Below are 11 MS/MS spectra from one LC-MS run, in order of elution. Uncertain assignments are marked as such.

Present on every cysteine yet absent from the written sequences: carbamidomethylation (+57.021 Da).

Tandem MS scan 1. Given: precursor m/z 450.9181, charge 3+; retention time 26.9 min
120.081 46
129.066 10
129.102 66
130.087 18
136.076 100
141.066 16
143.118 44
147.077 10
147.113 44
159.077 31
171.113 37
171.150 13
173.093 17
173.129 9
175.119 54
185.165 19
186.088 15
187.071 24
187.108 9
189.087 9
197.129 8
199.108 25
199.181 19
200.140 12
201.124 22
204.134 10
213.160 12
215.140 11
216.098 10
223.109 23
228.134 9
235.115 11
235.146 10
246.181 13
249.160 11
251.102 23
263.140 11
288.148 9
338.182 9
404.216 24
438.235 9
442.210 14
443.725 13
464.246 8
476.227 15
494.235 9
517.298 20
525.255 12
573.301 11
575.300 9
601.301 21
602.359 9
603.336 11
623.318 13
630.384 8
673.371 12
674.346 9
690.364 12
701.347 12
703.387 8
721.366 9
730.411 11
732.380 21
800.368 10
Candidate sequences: {"HPASTVQILGAEK": "strong, 90%"}
Calculated mass: 1349.7303 Da | Error: +1.6 ppm | Backbone bonds with an ion: 6 of 12 | Residues whose order the peaks leave open: H1-P2, A3-T5, V6-Q7, G10-E12
Peak labels: 147.113 y1; 404.216 y4; 517.298 y5; 630.384 y6; 235.115 b2; 494.235 b5; 721.366 b7; 129.102 y1-H2O; 130.087 y1-NH3; 288.148 b3-H2O; 476.227 b5-H2O; 575.300 b6-H2O

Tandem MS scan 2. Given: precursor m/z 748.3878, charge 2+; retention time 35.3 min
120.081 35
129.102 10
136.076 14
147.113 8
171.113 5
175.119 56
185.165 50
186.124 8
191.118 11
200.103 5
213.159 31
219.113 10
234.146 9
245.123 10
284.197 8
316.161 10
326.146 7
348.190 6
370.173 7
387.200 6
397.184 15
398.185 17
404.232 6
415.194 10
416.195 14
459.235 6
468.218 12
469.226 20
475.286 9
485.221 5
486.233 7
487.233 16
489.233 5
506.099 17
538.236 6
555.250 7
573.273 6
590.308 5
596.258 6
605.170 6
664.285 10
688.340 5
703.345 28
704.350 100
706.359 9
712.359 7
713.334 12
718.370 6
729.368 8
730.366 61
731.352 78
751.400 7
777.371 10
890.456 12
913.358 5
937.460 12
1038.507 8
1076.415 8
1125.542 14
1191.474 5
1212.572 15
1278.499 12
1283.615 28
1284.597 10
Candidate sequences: {"IVASSTGEFEAGISK": "very strong, 99%"}
Calculated mass: 1494.7566 Da | Error: +3.0 ppm | Backbone bonds with an ion: 9 of 14 | Termini: one end was not made by the enzyme | Residues whose order the peaks leave open: I1-V2, G7-E8, F9-E10, A11-I13
Peak labels: 147.113 y1; 234.146 y2; 475.286 y5; 751.400 y7; 937.460 y9; 1038.507 y10; 1125.542 y11; 1212.572 y12; 1283.615 y13; 213.159 b2; 284.197 b3; 129.102 y1-H2O; 185.165 a2; 120.081 immonium F

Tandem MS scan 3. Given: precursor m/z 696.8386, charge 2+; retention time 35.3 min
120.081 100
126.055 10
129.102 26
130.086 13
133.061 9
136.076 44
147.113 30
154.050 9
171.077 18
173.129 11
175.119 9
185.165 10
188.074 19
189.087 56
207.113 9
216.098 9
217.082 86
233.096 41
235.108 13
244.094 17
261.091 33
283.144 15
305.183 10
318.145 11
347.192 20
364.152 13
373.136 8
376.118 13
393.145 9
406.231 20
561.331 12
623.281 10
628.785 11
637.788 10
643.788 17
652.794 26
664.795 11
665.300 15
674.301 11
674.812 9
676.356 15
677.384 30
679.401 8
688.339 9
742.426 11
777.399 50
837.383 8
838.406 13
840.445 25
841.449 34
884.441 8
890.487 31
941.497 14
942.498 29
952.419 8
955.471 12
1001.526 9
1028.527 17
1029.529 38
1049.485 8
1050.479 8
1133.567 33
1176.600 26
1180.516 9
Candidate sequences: {"SEFSTYGTITSAK isolated at M+1": "very strong, 99%"}
Calculated mass: 1390.6616 Da | Backbone bonds with an ion: 8 of 12 | Residues whose order the peaks leave open: S1-E2, G7-I9, S11-A12
Peak labels: 147.113 y1; 305.183 y3; 406.231 y4; 677.384 y7; 840.445 y8; 941.497 y9; 1028.527 y10; 217.082 b2; 364.152 b3; 129.102 y1-H2O; 130.086 y1-NH3; 189.087 a2; 120.081 immonium F; 136.076 immonium Y; 841.449 y8 iso1; 942.498 y9 iso1; 1029.529 y10 iso1

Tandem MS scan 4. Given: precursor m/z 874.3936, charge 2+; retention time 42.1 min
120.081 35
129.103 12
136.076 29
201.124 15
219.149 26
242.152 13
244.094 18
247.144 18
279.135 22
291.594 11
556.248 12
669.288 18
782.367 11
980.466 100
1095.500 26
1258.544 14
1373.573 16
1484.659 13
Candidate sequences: {"FVQDYDPTIEDSYR": "very strong, 99%"}
Calculated mass: 1746.7737 Da | Error: -0.6 ppm | Backbone bonds with an ion: 7 of 13 | Termini: one end was not made by the enzyme | Residues whose order the peaks leave open: F1-V2, P7-T8, E10-R14
Peak labels: 669.288 y5; 782.367 y6; 980.466 y8; 1095.500 y9; 1258.544 y10; 1373.573 y11; 247.144 b2; 219.149 a2; 244.094 internal-QD; 120.081 immonium F; 136.076 immonium Y

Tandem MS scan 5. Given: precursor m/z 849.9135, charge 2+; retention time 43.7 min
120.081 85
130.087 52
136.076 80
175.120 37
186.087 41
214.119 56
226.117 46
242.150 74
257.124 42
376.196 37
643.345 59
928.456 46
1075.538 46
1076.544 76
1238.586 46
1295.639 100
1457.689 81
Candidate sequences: {"GAGAFGYFEVTHD(+14.02)VSK": "very weak, 25%", "GAGAFGYFE(+14.02)VTHDVSK": "very weak, 15%", "none of these": "weak, 60%"}
Peak labels (first sequence): 928.456 y8; 1075.538 y9; 1238.586 y10; 1295.639 y11; 186.087 b3; 257.124 b4; 130.087 y1-NH3; 120.081 immonium F; 136.076 immonium Y

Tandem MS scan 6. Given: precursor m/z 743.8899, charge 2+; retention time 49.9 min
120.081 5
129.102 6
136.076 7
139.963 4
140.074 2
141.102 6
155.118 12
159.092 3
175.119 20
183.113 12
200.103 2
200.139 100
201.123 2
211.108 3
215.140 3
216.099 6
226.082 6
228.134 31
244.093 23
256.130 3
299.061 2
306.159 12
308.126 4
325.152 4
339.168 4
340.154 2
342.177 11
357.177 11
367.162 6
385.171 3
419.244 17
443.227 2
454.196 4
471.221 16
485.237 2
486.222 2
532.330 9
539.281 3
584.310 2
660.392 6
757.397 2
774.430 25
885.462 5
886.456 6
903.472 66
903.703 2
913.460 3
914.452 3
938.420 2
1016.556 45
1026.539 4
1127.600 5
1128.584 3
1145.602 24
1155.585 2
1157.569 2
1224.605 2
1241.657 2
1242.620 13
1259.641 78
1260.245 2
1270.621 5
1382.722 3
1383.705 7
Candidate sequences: not identified

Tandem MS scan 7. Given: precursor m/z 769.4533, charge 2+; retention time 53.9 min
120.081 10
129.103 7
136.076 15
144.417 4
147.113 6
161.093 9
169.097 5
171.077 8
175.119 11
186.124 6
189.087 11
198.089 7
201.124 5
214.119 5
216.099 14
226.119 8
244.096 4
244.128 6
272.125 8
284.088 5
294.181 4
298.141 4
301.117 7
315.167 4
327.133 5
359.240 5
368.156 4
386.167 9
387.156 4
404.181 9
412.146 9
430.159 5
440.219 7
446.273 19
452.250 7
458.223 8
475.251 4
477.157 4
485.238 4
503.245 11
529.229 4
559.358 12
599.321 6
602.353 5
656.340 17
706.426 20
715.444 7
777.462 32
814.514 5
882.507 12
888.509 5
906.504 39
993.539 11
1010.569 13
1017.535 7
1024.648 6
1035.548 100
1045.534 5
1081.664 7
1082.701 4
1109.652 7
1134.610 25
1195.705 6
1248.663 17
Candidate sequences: {"VSGVNGPLVILDQVK": "strong, 90%"}
Calculated mass: 1536.8875 Da | Error: +2.9 ppm | Backbone bonds with an ion: 8 of 14 | Termini: one end was not made by the enzyme | Residues whose order the peaks leave open: V1-G3, P7-L8, L11-V14
Peak labels: 147.113 y1; 602.353 y5; 715.444 y6; 814.514 y7; 1024.648 y9; 1081.664 y10; 1195.705 y11; 244.128 b3; 129.103 y1-H2O; 169.097 b2-H2O; 226.119 b3-H2O; 440.219 b5-NH3

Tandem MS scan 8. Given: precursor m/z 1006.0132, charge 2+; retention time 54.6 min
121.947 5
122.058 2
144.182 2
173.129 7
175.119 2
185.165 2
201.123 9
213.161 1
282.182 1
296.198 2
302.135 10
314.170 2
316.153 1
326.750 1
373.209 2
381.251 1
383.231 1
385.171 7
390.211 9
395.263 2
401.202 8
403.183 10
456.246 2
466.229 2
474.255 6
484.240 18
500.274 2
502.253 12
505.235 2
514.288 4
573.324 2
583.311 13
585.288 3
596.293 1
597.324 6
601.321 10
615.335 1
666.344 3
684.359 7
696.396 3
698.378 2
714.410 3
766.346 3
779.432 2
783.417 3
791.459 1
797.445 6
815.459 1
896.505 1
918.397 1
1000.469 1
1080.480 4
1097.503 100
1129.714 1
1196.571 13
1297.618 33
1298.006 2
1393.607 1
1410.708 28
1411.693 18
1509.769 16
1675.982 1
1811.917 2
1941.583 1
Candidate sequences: no reliable match

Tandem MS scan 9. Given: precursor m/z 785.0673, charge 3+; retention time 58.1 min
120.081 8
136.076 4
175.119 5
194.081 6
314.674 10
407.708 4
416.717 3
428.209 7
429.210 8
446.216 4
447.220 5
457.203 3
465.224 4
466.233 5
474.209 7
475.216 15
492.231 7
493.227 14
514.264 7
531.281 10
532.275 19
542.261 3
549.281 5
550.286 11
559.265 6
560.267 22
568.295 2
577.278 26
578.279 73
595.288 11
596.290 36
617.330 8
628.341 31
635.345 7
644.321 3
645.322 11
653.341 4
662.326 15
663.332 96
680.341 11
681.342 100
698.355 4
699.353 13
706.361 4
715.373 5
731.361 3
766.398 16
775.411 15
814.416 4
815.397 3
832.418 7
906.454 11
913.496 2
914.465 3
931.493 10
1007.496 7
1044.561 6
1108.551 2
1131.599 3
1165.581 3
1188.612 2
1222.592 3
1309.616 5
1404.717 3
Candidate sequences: {"(+26.02)-KDLYANTVLSGGTTMFPGIADR": "moderate, 65%", "none of these": "very weak, 35%"}
Peak labels: 175.119 y1; 531.281 y5; 628.341 y6; 314.674 y6++; 775.411 y7; 906.454 y8; 1007.496 y9; 1108.551 y10; 1165.581 y11; 1222.592 y12; 1309.616 y13; 617.330 b5; 731.361 b6; 832.418 b7; 416.717 b7++; 931.493 b8; 1044.561 b9; 1131.599 b10; 1188.612 b11; 514.264 y5-NH3; 1404.717 y14-H2O; 814.416 b7-H2O; 815.397 b7-NH3; 407.708 b7-H2O++; 914.465 b8-NH3; 715.373 b14-H2O++; 120.081 immonium F; 136.076 immonium Y

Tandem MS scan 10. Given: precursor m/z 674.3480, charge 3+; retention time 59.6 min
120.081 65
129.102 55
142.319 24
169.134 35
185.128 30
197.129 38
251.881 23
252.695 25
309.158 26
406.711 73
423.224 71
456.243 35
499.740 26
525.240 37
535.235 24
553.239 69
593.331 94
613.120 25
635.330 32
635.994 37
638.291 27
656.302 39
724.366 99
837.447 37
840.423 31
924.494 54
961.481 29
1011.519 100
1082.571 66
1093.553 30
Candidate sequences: {"VPAN(+0.98)DKEALASSLMGIFEK": "strong, 90%"}
Calculated mass: 2020.0187 Da | Error: +1.7 ppm | Backbone bonds with an ion: 9 of 18 | Residues whose order the peaks leave open: A3-L9, G15-I16, F17-K19
Peak labels: 423.224 y3; 593.331 y5; 724.366 y6; 837.447 y7; 924.494 y8; 1011.519 y9; 1082.571 y10; 961.481 y18++; 197.129 b2; 129.102 y1-H2O; 169.134 a2; 185.128 internal-AL; 120.081 immonium F

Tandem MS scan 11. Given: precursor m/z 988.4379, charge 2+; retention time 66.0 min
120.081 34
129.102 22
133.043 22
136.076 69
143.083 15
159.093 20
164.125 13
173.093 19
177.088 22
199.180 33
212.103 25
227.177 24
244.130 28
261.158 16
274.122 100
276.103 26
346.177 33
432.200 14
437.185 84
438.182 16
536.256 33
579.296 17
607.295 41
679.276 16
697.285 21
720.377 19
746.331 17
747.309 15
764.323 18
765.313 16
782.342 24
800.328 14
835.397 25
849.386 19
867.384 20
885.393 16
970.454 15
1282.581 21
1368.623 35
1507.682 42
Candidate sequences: {"LCYVALDFEQEMQTAAS": "very strong, 99%"}
Calculated mass: 1974.8703 Da | Error: -4.6 ppm | Backbone bonds with an ion: 8 of 16 | Termini: one end was not made by the enzyme | Residues whose order the peaks leave open: L1-C2, F8-E11, M12-A15, A16-S17
Peak labels: 177.088 y2; 274.122 b2; 437.185 b3; 536.256 b4; 607.295 b5; 720.377 b6; 835.397 b7; 1368.623 b11; 579.296 a5; 143.083 internal-AA; 173.093 internal-TA; 244.130 internal-TAA; 120.081 immonium F; 133.043 immonium C(cam); 136.076 immonium Y

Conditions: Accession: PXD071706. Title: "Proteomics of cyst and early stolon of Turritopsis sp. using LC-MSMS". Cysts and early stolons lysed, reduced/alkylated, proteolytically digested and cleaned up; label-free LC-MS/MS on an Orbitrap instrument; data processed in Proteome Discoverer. Sample conditions: organism: Turritopsis sp; material: cyst; treatment: mechanical injury. Proteins were cut into peptides with trypsin. Setup: LTQ Orbitrap, HCD.